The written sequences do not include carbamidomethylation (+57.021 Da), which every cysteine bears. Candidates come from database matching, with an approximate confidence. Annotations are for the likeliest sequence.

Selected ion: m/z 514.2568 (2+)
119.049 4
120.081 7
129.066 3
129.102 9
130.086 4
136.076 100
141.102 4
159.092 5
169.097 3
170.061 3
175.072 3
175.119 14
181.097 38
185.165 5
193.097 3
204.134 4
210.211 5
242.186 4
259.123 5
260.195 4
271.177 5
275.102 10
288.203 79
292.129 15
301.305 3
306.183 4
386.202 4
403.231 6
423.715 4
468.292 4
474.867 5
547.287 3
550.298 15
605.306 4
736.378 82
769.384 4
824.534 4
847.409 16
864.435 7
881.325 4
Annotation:
y1 +R 175.119
y2 +L 288.203
y3 +D 403.231
y4 +F 550.298
y5 +W 736.378
y6 +Q 864.435
b2 +YQ 292.129
y2-NH3 271.177
y3-NH3 386.202
y6-NH3 847.409
y6-H2O²⁺ 423.715
b2-NH3 275.102
immonium F 120.081
immonium Y 136.076
immonium W 159.092
Possible peptides:
  YQWFDLR (prob. 99%)
Modifications: none; Monoisotopic mass: 1026.4923 Da; Matched intensity: 73%; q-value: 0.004; Observed mass: 1026.499 Da; Cleavage: one end was not made by the enzyme

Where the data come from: Taxonomy: Apis mellifera. Proteo-transcriptomic and comparative genomic study of the origin of bee venom genes across hymenopteran genomes. This dataset holds a single shotgun proteomics run of crude honeybee venom used to validate transcriptome-predicted venom proteins. Conditions of this sample: material: crude venom. Protease for the digest: trypsin. For these measurements the instrument was Q Exactive HF-X.